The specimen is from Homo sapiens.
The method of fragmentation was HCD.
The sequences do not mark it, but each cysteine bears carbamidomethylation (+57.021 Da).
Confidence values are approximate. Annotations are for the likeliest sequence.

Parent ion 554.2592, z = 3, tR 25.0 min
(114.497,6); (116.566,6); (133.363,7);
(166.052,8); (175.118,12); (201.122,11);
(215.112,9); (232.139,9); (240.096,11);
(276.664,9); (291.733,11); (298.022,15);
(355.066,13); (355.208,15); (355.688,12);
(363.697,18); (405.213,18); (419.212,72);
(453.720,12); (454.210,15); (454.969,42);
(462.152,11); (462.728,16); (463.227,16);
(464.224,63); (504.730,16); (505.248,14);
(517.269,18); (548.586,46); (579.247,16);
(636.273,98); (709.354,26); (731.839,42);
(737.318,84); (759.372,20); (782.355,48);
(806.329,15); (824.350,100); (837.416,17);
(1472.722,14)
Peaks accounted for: 175.12 -> y1; 232.14 -> y2; 464.22 -> y4; 579.25 -> y5; 636.27 -> y6; 737.32 -> y7; 824.35 -> y8; 731.84 -> y13(2+); 782.36 -> y14(2+); 355.21 -> b3; 709.35 -> b6; 837.42 -> b7; 419.21 -> b7(2+); 462.73 -> b8(2+); 215.11 -> y2-NH3; 806.33 -> y8-H2O; 453.72 -> b8-H2O(2+); 454.21 -> b8-NH3(2+); 504.73 -> b9-NH3(2+); 548.59 -> p-NH3(3+); 463.23 -> b8(2+) isotope
Sequence: PTRPQEQSTGDTMGR (prob. 99%)
Theoretical neutral mass: 1659.7635 Da
Precursor mass error: -4.6 ppm
Source protein: Outer kinetochore KNL1 complex subunit ZWINT (ZWINT, O95229)
Position in protein: 243-257
Residues the ladder does not order: P4-E6, T12-M13